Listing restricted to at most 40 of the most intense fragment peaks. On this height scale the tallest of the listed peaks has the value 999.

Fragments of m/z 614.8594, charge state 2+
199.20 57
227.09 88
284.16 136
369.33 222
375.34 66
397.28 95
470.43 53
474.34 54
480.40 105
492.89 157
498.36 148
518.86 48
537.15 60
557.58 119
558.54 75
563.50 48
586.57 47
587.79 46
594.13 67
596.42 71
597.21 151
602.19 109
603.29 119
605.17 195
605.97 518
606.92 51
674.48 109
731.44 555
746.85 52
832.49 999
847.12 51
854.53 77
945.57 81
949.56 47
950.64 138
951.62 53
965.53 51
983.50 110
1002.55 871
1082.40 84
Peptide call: LLGLTGAEVEVK (99%)
PTMs: none; Molecular formula: C55H97N13O18; Calculated mass: 1227.7075 Da; Bonds covered: 9 of 11; Neutral mass: 1227.704 Da
What each peak is:
a2	199.20
b2	227.09
b3	284.16
a4	369.33
y3	375.34
b4	397.28
a5	470.43
y4	474.34
b5-H2O	480.40
y10-H2O^2	492.89
b5	498.36
y5	603.29
precursor-H2O^2	605.97
y6	674.48
y7	731.44
y8	832.49
b9	854.53
y9	945.57
b10-H2O	965.53
b10	983.50
y10	1002.55

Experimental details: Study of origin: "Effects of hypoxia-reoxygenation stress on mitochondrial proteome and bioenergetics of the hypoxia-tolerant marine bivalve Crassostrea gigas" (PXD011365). Sample species: Magallana gigas. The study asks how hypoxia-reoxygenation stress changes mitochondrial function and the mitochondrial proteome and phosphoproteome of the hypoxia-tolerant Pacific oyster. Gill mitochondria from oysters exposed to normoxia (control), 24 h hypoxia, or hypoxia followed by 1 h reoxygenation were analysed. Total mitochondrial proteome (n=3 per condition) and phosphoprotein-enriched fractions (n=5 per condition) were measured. Protease used: trypsin. Acquired with CID fragmentation. The fragment scans are low resolution (about ±0.5 m/z).